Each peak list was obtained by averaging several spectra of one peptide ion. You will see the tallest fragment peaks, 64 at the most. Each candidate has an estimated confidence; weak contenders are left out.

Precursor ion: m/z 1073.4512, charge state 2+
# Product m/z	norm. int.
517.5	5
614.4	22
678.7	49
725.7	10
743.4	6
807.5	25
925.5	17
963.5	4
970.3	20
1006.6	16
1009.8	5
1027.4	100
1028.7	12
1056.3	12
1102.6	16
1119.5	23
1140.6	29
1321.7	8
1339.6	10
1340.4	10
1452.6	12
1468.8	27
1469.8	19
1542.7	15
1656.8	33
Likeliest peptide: NM[Oxidation]DINSDEAIGYEPSM[Oxidation]AEK, highly likely
Mods: oxidation on M2 and oxidation on M16 | Chemical formula: C87H136N22O37S2 | Share of listed intensity explained: 79% | Bonds covered: 7 of 18 | From protein: Pre-mRNA-splicing factor spp42 (spp42, O14187) | Protein's organism: Schizosaccharomyces pombe | Order not shown by the fragments: N1-I4, S6-A9, P14-K19
Identified fragments:
  678.7 y6
  807.5 y7
  970.3 y8
  1006.6 b9
  1027.4 y9
  1102.6 b10-17
  1119.5 b10
  1140.6 y10
  1321.7 b12-18
  1339.6 b12
  1340.4 b12 13C
  1468.8 b13
  1469.8 b13 13C
  1542.7 y14
  1656.8 y15

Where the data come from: The sample is from Schizosaccharomyces pombe. Fragmentation mode: CID. The fragment scans are low resolution (about ±0.5 m/z).